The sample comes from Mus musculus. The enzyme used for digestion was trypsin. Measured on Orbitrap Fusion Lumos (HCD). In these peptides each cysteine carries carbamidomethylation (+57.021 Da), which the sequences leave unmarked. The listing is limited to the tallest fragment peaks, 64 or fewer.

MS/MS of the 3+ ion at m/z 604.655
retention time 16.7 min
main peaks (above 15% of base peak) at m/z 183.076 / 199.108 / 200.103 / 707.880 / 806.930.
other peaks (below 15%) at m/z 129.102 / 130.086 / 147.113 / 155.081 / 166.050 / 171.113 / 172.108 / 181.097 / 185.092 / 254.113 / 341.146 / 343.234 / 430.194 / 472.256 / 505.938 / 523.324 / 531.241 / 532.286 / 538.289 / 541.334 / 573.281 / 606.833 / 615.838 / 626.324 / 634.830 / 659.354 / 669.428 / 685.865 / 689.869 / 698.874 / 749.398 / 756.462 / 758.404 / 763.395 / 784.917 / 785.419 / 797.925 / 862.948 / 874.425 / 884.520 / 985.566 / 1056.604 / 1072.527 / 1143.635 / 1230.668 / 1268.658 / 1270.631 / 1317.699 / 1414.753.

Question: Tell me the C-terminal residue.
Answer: K, lysine.

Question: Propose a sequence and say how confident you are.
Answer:
1. AQPTPSSSATQSKPTPVK, confident, 99%

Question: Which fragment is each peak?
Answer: 129.102 -> y1-H2O; 130.086 -> y1-NH3; 147.113 -> y1; 171.113 -> internal-PT-CO; 172.108 -> a2; 181.097 -> internal-PT-H2O; 183.076 -> b2-NH3; 185.092 -> internal-PS; 199.108 -> internal-PT; 200.103 -> b2; 343.234 -> y3; 430.194 -> internal-PSSSA; 505.938 -> y15^3+; 523.324 -> y5-H2O; 531.241 -> internal-PSSSAT; 538.289 -> y16^3+; 541.334 -> y5; 606.833 -> y12-H2O^2+; 615.838 -> y12^2+; 659.354 -> y13^2+; 669.428 -> y6; 698.874 -> y14-H2O^2+; 707.880 -> y14^2+; 749.398 -> y15-H2O^2+; 756.462 -> y7; 758.404 -> y15^2+; 797.925 -> y16-H2O^2+; 806.930 -> y16^2+; 884.520 -> y8; 985.566 -> y9; 1056.604 -> y10; 1143.635 -> y11; 1230.668 -> y12; 1317.699 -> y13; 1414.753 -> y14